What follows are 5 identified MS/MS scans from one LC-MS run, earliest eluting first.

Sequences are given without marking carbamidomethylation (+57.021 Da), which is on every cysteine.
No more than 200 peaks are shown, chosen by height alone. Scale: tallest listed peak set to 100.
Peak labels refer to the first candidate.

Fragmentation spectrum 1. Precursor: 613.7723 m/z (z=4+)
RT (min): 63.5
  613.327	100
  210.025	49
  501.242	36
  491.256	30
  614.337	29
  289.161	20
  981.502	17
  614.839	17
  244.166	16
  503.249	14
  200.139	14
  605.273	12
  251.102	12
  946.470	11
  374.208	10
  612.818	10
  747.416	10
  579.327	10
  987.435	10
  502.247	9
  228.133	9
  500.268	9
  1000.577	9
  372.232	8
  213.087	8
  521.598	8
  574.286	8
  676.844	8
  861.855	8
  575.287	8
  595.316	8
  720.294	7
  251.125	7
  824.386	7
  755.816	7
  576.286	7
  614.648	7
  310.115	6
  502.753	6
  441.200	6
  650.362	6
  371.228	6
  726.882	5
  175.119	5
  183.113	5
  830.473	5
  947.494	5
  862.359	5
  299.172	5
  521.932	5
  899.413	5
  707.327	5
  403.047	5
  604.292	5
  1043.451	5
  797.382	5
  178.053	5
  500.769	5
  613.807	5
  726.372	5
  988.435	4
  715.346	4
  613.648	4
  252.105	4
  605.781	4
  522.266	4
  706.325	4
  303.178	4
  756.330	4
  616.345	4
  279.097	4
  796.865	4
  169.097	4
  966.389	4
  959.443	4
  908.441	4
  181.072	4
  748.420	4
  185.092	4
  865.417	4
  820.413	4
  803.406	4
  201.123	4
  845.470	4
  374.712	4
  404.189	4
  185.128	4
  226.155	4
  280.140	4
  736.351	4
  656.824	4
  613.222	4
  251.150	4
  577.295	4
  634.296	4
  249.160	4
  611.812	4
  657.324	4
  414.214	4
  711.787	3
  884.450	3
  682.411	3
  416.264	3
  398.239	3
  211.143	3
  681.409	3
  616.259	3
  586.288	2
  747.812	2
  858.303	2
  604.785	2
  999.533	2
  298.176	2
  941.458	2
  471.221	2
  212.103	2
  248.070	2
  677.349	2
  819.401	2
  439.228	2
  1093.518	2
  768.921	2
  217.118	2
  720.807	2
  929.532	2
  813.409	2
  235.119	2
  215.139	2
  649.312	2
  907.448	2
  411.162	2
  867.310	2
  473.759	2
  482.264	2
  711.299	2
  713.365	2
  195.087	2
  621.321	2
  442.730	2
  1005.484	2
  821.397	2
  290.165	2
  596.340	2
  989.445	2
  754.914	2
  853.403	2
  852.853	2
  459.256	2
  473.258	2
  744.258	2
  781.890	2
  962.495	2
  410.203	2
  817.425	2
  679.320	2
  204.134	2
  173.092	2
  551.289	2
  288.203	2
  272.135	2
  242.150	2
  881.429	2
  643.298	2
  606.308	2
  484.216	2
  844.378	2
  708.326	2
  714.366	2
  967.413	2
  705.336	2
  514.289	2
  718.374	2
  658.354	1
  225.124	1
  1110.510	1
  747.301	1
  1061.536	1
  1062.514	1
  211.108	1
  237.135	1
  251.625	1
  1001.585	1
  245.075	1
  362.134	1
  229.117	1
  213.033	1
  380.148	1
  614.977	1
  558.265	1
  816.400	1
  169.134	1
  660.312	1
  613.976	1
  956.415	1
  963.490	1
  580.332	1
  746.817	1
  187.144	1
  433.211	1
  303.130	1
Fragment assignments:
y1+ +R: 175.119
y2+ +N: 289.161
y3+ +D: 404.189
y4+ +P: 501.242
y4++: 251.125
y5+ +D: 616.259
y7+ +DL: 844.378
y8++ +P: 471.221
y14++: 797.382
b3+ +DGH: 310.115
b4+ +T: 411.162
b7+ +SDM: 744.258
b8+ +N: 858.303
b13++: 720.294
b14++ +A: 755.816
b16++ +PD: 861.855
y2-NH3+: 272.135
y4-NH3+: 484.216
y11-H2O++: 604.292
y11-NH3++: 604.785
b13-H2O++: 711.299
b13-NH3++: 711.787
b14-H2O++: 746.817
b14-NH3++: 747.301
b16-H2O++: 852.853
b18-NH3++: 967.413
y4++ iso1: 251.625
y2+ iso1: 290.165
y4+ iso1: 502.247
b16++ iso1: 862.359
Best match: DGHTSDMNPDRVNAPDLDPDNR selected as M+1 (0.90)
Share of listed intensity explained: 15% | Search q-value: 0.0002

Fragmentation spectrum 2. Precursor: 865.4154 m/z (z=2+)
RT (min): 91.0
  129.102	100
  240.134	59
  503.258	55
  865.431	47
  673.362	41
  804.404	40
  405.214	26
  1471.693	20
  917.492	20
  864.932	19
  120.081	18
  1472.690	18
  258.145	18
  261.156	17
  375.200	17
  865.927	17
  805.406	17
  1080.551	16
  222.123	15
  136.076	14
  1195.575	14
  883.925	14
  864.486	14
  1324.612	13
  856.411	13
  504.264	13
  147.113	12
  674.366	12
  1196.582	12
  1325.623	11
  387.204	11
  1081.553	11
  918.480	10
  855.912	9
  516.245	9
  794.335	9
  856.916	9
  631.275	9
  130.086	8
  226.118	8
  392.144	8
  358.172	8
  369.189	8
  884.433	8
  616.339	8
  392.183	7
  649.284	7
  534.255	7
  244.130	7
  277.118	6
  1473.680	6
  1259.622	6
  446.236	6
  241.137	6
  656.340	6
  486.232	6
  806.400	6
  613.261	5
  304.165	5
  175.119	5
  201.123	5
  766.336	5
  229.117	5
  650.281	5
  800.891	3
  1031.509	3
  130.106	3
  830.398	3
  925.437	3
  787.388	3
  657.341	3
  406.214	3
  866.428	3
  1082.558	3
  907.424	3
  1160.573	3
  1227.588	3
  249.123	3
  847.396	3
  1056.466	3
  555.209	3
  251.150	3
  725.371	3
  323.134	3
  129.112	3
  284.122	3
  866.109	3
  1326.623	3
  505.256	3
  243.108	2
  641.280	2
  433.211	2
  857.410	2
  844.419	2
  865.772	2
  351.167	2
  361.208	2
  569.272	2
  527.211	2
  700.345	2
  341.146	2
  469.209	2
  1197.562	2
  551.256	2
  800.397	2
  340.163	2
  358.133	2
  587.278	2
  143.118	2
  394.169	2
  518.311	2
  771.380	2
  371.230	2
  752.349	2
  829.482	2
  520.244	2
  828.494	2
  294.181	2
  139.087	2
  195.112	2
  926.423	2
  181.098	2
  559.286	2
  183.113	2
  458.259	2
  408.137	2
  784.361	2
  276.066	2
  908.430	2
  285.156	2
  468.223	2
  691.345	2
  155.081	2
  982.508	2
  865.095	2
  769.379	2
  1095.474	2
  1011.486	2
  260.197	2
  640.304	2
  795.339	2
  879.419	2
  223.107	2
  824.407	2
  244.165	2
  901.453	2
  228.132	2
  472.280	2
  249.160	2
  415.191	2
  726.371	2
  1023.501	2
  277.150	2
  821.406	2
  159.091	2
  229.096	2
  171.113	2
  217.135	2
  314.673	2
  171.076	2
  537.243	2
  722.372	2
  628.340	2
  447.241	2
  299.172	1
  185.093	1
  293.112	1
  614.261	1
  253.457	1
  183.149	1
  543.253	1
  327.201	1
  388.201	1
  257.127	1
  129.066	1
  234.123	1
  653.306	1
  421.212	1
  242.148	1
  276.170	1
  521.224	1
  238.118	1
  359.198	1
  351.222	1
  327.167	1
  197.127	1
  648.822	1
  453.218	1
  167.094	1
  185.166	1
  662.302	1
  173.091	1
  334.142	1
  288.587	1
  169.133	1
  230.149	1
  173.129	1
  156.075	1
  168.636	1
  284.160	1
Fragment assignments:
y1+ +K: 147.113
y2+ +N: 261.156
y3+ +N: 375.200
y4+ +A: 446.236
y5+ +G: 503.258
y6+ +I: 616.339
y7+ +G: 673.362
y8+ +M: 804.404
y9+ +I: 917.492
y10+ +Y: 1080.551
y11+ +D: 1195.575
y12+ +E: 1324.612
y13+ +F: 1471.693
y14++ +K: 800.397
b2+ +EK: 258.145
b3+ +F: 405.214
b4+ +E: 534.255
b5+ +D: 649.284
b7+ +YI: 925.437
b8+ +M: 1056.466
y1-H2O+: 129.102
y1-NH3+: 130.086
y2-NH3+: 244.130
y3-NH3+: 358.172
y5-NH3+: 486.232
y7-NH3+: 656.340
b2-H2O+: 240.134
b3-H2O+: 387.204
b4-H2O+: 516.245
b5-H2O+: 631.275
b6-H2O+: 794.335
b7-H2O+: 907.424
b9-H2O+: 1095.474
a2+: 230.149
precursor-H2O++: 855.912
precursor-NH3++: 856.411
int(GA): 129.066
int(GI-CO): 143.118
int(GI): 171.113
int(GIG): 228.132
int(IGA): 242.148
int(GAN): 243.108
int(FE-CO): 249.123
int(KF): 276.170
int(FE): 277.118
int(GIGA): 299.172
int(FED): 392.144
int(DYI): 392.183
int(EDY): 408.137
int(KFED): 520.244
int(EDYI): 521.224
int(FEDY): 555.209
Imm-F: 120.081
Imm-Y: 136.076
y1-H2O+ iso1: 130.106
b2-H2O+ iso1: 241.137
b3+ iso1: 406.214
y4+ iso1: 447.241
y5+ iso1: 504.264
y7-NH3+ iso1: 657.341
y7+ iso1: 674.366
b6-H2O+ iso1: 795.339
y14++ iso1: 800.891
y8+ iso1: 805.406
precursor-NH3++ iso1: 856.916
b7-H2O+ iso1: 908.430
y10+ iso1: 1081.553
y10+ iso2: 1082.558
y11+ iso1: 1196.582
y12+ iso1: 1325.623
y12+ iso2: 1326.623
y13+ iso1: 1472.690
y13+ iso2: 1473.680
Best match: EKFEDYIMGIGANNK selected as M+1 (0.99)
Share of listed intensity explained: 67% | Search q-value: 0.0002 | Source protein: Barrier-to-autointegration factor 1 (NEMVEDRAFT_v1g114897, A7SE30) | Taxon: Nematostella vectensis

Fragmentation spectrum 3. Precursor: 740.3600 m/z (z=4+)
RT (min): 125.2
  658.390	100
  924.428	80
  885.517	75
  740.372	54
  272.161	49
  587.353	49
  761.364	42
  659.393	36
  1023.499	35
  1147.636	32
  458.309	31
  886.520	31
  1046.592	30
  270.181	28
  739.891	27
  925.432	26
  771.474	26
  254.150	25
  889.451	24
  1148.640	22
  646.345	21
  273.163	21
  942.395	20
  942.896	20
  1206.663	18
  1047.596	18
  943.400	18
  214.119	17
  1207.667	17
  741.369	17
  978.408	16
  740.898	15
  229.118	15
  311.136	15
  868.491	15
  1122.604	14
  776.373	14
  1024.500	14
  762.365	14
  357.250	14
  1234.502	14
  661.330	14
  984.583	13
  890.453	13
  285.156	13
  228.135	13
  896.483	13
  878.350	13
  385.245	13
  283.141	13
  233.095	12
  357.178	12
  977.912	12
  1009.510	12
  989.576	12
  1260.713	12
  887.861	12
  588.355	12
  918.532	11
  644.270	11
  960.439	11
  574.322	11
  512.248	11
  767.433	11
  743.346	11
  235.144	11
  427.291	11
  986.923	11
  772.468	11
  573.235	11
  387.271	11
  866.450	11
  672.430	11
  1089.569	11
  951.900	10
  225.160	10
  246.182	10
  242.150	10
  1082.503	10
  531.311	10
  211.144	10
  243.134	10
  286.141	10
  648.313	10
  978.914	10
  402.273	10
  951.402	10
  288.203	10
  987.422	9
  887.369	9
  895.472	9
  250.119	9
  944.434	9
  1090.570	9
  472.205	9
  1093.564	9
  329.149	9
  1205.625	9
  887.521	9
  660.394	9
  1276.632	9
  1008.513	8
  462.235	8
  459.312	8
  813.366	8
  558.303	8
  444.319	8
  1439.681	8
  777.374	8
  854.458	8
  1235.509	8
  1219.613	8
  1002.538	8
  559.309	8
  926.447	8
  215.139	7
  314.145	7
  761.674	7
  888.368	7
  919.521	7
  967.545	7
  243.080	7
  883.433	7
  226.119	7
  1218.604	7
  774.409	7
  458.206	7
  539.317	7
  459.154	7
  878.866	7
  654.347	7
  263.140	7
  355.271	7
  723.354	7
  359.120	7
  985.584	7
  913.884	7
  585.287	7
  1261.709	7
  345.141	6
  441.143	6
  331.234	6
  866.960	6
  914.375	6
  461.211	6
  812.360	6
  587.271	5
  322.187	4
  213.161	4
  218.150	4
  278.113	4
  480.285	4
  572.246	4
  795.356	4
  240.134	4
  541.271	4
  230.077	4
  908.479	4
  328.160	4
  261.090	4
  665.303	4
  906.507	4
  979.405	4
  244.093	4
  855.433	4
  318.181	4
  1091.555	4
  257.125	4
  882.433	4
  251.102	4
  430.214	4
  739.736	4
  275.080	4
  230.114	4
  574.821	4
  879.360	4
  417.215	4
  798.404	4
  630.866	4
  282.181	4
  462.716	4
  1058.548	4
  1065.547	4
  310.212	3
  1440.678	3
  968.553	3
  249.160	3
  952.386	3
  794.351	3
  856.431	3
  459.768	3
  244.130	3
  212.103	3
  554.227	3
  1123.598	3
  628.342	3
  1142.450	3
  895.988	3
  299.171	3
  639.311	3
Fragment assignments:
y2+ +LR: 288.203
y3+ +V: 387.271
y4+ +A: 458.309
y5+ +E: 587.353
y6+ +A: 658.390
y7+ +L: 771.474
y8+ +N: 885.517
y9+ +V: 984.583
b3+ +QAG: 257.125
b4+ +A: 328.160
b12++: 644.270
b17++: 887.369
b19++ +AG: 951.402
b20++ +A: 986.923
y8-NH3+: 868.491
b4-NH3+: 311.136
b5-NH3+: 458.206
b6-H2O+: 572.246
b6-NH3+: 573.235
b18-H2O++: 913.884
b19-H2O++: 942.395
b20-H2O++: 977.912
b20-NH3++: 978.408
int(GAV): 228.135
int(DGG): 230.077
int(ADG): 244.093
int(AVN): 285.156
int(DAV): 286.141
int(NLA): 299.171
y4+ iso1: 459.312
y5+ iso1: 588.355
y6+ iso1: 659.393
y6+ iso2: 660.394
y8+ iso1: 886.520
y8+ iso2: 887.521
b19-H2O++ iso1: 942.896
b19-H2O++ iso2: 943.400
b19++ iso1: 951.900
b20-NH3++ iso1: 978.914
y9+ iso1: 985.584
b20++ iso1: 987.422
Best match: QAGAFDAVECTHWADGGAGAVNLAEAVLR selected as M+2 (0.85)
Share of listed intensity explained: 30% | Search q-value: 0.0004 | Source protein: C-1-tetrahydrofolate synthase, cytoplasmic (NEMVEDRAFT_v1g158170, A7RG51) | Taxon: Nematostella vectensis

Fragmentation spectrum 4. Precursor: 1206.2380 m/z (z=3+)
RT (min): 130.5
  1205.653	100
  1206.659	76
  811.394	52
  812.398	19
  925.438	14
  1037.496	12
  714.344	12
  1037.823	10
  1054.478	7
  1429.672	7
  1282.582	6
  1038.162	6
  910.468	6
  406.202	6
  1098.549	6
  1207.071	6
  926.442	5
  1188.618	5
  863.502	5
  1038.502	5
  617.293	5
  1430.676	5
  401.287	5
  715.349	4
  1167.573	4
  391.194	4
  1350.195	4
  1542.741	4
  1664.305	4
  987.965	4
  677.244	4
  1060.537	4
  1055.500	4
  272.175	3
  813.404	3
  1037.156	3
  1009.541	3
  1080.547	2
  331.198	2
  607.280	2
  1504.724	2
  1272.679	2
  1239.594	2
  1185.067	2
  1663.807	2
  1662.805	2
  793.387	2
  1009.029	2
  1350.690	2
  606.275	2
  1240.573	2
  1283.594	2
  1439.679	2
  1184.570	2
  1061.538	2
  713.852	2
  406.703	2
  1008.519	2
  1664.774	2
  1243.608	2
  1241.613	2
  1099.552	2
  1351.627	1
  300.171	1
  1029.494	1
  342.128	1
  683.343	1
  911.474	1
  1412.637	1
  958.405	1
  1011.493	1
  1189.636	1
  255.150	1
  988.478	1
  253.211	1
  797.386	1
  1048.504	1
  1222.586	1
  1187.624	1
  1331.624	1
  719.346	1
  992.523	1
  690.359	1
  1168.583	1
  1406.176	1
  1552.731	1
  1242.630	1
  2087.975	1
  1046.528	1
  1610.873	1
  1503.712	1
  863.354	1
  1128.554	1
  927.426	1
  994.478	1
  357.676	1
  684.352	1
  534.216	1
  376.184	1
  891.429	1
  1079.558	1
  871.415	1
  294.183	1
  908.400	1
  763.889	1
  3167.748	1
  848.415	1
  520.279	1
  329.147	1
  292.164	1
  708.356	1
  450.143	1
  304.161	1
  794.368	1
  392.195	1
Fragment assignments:
y2+ +ER: 304.161
y5+ +PES: 617.293
y6+ +P: 714.344
y6++: 357.676
y7+ +P: 811.394
y7++: 406.202
y8+ +N: 925.438
y9+ +E: 1054.478
y10+ +L: 1167.573
y11+ +D: 1282.582
y12+ +F: 1429.672
y13+ +L: 1542.741
b3+ +NIY: 391.194
b6+ +KDY: 797.386
b7+ +I: 910.468
b9+ +TS: 1098.549
b12+ +PED: 1439.679
b18++: 1037.496
y7-H2O+: 793.387
y7-NH3+: 794.368
y8-NH3+: 908.400
y12-NH3+: 1412.637
b8-NH3+: 994.478
b9-H2O+: 1080.547
int(YK): 292.164
int(PED): 342.128
int(IYKD): 520.279
int(PEDGYD): 677.244
b3+ iso1: 392.195
y7++ iso1: 406.703
y6+ iso1: 715.349
y7+ iso1: 812.398
y7+ iso2: 813.404
b7+ iso1: 911.474
y8+ iso1: 926.442
b9+ iso1: 1099.552
y10+ iso1: 1168.583
y11+ iso1: 1283.594
y12+ iso1: 1430.676
Best match: NIYKDYITSPEDGYDVSLLFDLENPPPESER selected as M+1 (0.99)
Share of listed intensity explained: 39% | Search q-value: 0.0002 | Source protein: Arp2/3 complex 34 kDa subunit (NEMVEDRAFT_v1g241492, A7RY65) | Taxon: Nematostella vectensis

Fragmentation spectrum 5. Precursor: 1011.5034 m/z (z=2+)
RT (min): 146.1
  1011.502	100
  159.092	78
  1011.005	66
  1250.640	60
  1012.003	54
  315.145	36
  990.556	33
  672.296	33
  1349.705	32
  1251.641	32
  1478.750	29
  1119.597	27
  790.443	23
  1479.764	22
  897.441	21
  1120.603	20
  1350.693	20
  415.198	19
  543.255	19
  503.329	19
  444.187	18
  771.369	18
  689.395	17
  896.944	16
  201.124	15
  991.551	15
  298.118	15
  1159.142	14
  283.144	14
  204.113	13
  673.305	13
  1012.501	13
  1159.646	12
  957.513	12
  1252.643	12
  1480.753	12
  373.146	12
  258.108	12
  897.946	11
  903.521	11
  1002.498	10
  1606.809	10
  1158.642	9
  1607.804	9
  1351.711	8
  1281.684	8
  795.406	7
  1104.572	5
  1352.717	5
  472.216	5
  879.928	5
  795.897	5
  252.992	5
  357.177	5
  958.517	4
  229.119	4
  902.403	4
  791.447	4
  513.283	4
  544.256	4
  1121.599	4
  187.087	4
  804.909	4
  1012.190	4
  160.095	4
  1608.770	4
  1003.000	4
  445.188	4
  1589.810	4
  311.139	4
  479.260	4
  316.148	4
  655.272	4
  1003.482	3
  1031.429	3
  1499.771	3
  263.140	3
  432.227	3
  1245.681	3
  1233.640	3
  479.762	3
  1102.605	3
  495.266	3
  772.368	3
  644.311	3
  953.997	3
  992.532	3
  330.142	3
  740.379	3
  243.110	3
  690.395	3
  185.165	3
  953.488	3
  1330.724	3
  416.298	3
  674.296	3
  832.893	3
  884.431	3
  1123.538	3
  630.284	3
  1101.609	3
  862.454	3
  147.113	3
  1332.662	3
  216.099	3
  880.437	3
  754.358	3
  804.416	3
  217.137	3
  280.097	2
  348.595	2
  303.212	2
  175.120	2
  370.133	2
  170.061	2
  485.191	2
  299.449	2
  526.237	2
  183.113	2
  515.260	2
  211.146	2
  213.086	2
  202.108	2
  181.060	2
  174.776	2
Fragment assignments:
y1+ +K: 147.113
y2+ +R: 303.212
y3+ +L: 416.298
y4+ +S: 503.329
y6+ +GE: 689.395
y7+ +T: 790.443
y8+ +L: 903.521
y9+ +S: 990.556
y10+ +E: 1119.597
y11+ +M: 1250.640
y12+ +V: 1349.705
y13+ +E: 1478.750
y14+ +Q: 1606.809
y15++ +W: 896.944
y16++ +I: 953.488
b2+ +DI: 229.119
b3+ +W: 415.198
b4+ +Q: 543.255
b5+ +E: 672.296
b6+ +V: 771.369
b7+ +M: 902.403
y12-NH3+: 1332.662
y14-NH3++: 795.406
b4-NH3+: 526.237
b5-NH3+: 655.272
a2+: 201.124
a4+: 515.260
precursor-NH3++: 1002.498
precursor++: 1011.005
int(QE): 258.108
int(WQ): 315.145
int(QEV): 357.177
int(WQE): 444.187
Imm-W: 159.092
Imm-W iso1: 160.095
int(WQ) iso1: 316.148
int(WQE) iso1: 445.188
b4+ iso1: 544.256
b5+ iso1: 673.305
y6+ iso1: 690.395
b6+ iso1: 772.368
y7+ iso1: 791.447
y15++ iso1: 897.441
y15++ iso2: 897.946
y16++ iso1: 953.997
y9+ iso1: 991.551
precursor-NH3++ iso1: 1003.000
precursor++ iso1: 1011.502
precursor++ iso2: 1012.003
precursor++ iso3: 1012.501
y10+ iso1: 1120.603
y10+ iso2: 1121.599
y11+ iso1: 1251.641
y11+ iso2: 1252.643
y13+ iso1: 1479.764
y14+ iso1: 1607.804
Best match: DIWQEVMESLTGESLRK selected as M+1 (0.99)
Share of listed intensity explained: 76% | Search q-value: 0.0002 | Source protein: Acid phosphatase (NEMVEDRAFT_v1g239170, A7RLP2) | Taxon: Nematostella vectensis

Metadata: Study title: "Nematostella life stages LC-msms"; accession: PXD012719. The analysed material came from Nematostella vectensis. Proteins were digested with trypsin. Mass spectrometer Q Exactive, fragmentation HCD.